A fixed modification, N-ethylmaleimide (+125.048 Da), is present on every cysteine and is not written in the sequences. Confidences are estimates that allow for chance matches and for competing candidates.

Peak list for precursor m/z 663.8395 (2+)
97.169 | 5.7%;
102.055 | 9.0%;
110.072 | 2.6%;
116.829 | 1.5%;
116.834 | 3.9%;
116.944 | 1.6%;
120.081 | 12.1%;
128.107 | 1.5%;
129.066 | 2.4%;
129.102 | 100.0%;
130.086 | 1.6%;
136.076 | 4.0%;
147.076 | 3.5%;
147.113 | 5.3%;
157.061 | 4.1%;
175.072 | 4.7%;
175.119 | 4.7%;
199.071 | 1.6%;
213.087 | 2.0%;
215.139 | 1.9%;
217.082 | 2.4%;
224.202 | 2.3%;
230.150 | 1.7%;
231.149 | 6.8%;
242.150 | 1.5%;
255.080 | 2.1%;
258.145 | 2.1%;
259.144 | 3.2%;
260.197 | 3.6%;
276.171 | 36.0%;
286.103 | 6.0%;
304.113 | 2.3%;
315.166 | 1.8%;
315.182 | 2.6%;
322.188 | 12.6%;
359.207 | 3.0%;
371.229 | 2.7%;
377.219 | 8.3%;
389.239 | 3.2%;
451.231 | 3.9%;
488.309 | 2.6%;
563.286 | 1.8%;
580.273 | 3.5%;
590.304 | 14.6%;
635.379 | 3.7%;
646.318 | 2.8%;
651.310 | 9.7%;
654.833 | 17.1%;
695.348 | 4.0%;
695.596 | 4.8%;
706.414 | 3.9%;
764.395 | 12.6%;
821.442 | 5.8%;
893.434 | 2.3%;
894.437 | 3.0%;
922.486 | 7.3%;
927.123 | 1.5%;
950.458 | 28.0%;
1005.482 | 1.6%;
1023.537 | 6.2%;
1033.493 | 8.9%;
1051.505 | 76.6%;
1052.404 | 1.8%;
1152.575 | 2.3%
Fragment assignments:
* 1051.505 = y9
* 276.171 = b2
* 950.458 = y8
* 654.833 = precursor-H2O^2
* 590.304 = y10^2
* 322.188 = y2
* 764.395 = y6
* 120.081 = immonium F
* 651.310 = y5
* 102.055 = immonium E
* 1033.493 = y9-H2O
* 377.219 = b3
* 175.119 = y1
* 451.231 = y3
* 580.273 = y4
* 259.144 = b2-NH3
* 359.207 = b3-H2O
* 893.434 = y7
* 563.286 = b5
* 230.150 = KT internal
* 1005.482 = b9
Possible sequences:
  FKTGELAEEFR	99%
PTMs: none
Molecular formula: C60H91N15O19
Calculated mass: 1325.6616 Da
Backbone bonds with an ion: 10 of 10
Protein: E3 SUMO-protein ligase RanBP2 (Nup358, A0A0B4K7J2)
Location: 1423-1433

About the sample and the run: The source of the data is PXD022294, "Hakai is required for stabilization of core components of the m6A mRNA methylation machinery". Biological source: Drosophila melanogaster. The sample: strain: S2R+; material: cells; genotype: control knockdown (lacZ dsRNA). Digestion: trypsin. Which instrument and fragmentation? Q Exactive Plus and HCD.